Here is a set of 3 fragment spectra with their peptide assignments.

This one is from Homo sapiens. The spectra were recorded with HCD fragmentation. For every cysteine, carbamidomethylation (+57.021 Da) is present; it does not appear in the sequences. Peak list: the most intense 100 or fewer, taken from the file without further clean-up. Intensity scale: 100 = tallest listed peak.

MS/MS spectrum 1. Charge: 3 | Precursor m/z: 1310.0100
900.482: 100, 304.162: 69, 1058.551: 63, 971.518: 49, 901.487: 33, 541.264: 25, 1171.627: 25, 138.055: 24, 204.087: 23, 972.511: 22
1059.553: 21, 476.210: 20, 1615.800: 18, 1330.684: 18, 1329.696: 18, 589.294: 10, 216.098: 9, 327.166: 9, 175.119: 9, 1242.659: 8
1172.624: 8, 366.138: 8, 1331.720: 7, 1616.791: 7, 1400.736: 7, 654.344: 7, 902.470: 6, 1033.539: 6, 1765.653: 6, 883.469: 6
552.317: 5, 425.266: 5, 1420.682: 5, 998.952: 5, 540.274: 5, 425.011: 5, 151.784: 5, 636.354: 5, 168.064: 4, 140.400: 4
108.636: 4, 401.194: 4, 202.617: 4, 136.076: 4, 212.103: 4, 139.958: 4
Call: QTTLGGLFSQPTQAPTQSNQLINTASALSAPTLLGDER selected as M+1, probability 0.85
From protein: Nucleoporin p54 (NUP54, Q7Z3B4)
Protein positions: 97-134
Protein's organism: Homo sapiens
Precursor neutral mass: 3927.008 Da (M+1 peak)
Order taken from the database: Q1-Q10, P11-I22, N23-T24, P31-L33, G35-D36
Peaks accounted for: 175.119: y1, 212.103: b2-H2O, 216.098: SQ internal, 304.162: y2, 327.166: QPT internal, 476.210: y4, 540.274: b6-H2O, 541.264: b6-NH3, 589.294: y5, 654.344: b7-NH3, 883.469: y8-NH3, 900.482: y8, 901.487: y8 13C, 971.518: y9, 1033.539: b10, 1058.551: y10, 1059.553: y10 13C, 1171.627: y11, 1172.624: y11 13C, 1242.659: y12, 1329.696: y13, 1400.736: y14, 1615.800: y16, 1616.791: y16 13C

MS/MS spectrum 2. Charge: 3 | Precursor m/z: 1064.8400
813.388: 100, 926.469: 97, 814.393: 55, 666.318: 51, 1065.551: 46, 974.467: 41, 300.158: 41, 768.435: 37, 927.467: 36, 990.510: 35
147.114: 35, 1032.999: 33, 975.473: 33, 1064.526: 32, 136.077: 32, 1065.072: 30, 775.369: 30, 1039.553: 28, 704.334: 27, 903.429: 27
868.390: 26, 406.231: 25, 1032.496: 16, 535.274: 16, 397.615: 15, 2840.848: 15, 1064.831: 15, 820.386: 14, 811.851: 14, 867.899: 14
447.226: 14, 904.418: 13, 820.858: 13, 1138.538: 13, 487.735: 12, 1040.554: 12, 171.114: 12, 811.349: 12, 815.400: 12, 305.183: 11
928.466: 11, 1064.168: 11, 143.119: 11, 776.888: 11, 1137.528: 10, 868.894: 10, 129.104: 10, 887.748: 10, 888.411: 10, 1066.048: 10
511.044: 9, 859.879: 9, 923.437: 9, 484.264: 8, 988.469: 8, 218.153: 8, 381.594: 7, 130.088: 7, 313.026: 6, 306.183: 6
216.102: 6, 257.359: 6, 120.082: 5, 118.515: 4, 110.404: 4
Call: (+43.01)-ANKRAVDFQEAQSYADDNSLLFMETSAK, probability 0.90
Mass error: +4.8 ppm
From protein: Ras-related protein Rab-5A (RAB5A, P20339)
Protein positions: 138-165
Protein's organism: Homo sapiens
Precursor neutral mass: 3191.498 Da
Order taken from the database: A1-S19
Peaks accounted for: 120.082: imm. F, 129.104: y1-H2O, 130.088: y1-NH3, 136.077: imm. Y, 143.119: AV-CO internal, 147.114: y1, 171.114: AV internal, 218.153: y2, 305.183: y3, 406.231: y4, 535.274: y5, 666.318: y6, 813.388: y7, 814.393: y7 13C, 815.400: y7 13C2, 926.469: y8, 927.467: y8 13C, 928.466: y8 13C2, 1039.553: y9, 1040.554: y9 13C

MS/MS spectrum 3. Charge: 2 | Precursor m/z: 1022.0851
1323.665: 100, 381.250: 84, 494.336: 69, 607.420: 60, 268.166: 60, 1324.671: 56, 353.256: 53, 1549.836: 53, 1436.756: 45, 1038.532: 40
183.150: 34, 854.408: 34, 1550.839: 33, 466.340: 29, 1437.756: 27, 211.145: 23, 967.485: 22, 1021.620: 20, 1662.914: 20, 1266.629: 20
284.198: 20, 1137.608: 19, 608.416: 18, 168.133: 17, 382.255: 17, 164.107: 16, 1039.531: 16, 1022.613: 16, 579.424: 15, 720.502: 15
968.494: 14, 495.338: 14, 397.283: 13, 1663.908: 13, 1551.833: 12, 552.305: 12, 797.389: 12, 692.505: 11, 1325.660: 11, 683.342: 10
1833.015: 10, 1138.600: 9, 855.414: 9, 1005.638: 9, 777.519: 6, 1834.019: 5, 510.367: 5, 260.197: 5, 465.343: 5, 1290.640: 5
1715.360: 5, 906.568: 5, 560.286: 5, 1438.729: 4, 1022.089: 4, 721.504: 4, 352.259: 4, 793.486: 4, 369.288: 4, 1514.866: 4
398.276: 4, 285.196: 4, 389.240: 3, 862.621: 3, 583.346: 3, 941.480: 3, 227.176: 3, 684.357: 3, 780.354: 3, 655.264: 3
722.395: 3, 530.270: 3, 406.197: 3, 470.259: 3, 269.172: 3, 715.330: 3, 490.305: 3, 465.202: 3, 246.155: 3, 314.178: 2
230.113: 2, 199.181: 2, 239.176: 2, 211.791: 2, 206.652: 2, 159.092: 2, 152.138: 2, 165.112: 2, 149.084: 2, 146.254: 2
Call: PIGLILLGEVALGNMYELK, probability 0.99
Mass error: +3.5 ppm
From protein: Poly [ADP-ribose] polymerase 1 (PARP1, P09874)
Protein positions: 915-933
Protein's organism: Homo sapiens
Precursor neutral mass: 2042.156 Da
Order taken from the database: P1-I2, L18-K19
Peaks accounted for: 183.150: a2, 199.181: LI-CO internal, 211.145: b2, 227.176: LI internal, 260.197: y2, 268.166: b3, 284.198: IGL internal, 353.256: a4, 381.250: b4, 382.255: b4 13C, 389.240: y3, 397.283: IGLI internal, 406.197: YEL internal, 466.340: a5, 494.336: b5, 495.338: b5 13C, 552.305: y4, 579.424: a6, 607.420: b6, 683.342: y5, 692.505: a7, 720.502: b7, 721.504: b7 13C, 777.519: b8, 780.354: y6-NH3, 797.389: y6, 854.408: y7, 855.414: y7 13C, 906.568: b9, 967.485: y8, 968.494: y8 13C, 1005.638: b10, 1022.089: prec 2+, 1038.532: y9, 1039.531: y9 13C, 1137.608: y10, 1266.629: y11, 1323.665: y12, 1324.671: y12 13C, 1436.756: y13, 1437.756: y13 13C, 1549.836: y14, 1550.839: y14 13C, 1551.833: y14 13C2, 1662.914: y15, 1663.908: y15 13C, 1833.015: y17, 1834.019: y17 13C